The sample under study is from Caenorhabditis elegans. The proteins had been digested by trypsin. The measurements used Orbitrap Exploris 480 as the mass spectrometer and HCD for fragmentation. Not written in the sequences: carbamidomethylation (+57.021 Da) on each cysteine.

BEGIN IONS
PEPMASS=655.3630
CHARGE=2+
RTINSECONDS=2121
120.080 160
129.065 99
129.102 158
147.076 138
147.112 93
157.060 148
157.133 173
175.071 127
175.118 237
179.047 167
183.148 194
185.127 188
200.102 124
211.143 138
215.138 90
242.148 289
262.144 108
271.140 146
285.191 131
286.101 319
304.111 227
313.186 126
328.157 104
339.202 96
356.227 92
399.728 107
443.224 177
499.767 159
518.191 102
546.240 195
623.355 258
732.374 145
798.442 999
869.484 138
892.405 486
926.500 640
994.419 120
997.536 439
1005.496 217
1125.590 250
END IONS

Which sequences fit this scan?
LAGAAGAPLNIADR
ID confidence: very strong, 99%

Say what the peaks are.
129.07,internal AG
157.13,a2
175.12,y1
183.15,internal PL-CO
185.13,b2
200.10,internal AGA
211.14,internal PL
242.15,b3
271.14,internal AGAA
285.19,a4
313.19,b4
339.20,internal GAPL
399.73,y7^2
798.44,y7
869.48,y8
926.50,y9
997.54,y10
1125.59,y12

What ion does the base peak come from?
m/z 798.442 is assigned as y7, that is, the last 7 residues (PLNIADR), charge 1+.

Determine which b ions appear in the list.
b2, b3 and b4.

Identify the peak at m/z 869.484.
For m/z 869.484, the assignment is y8: the last 8 residues (APLNIADR), charge 1+.

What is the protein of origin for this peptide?
RING-type domain-containing protein (CELE_T20F5.6, P91482), residues 514 to 527.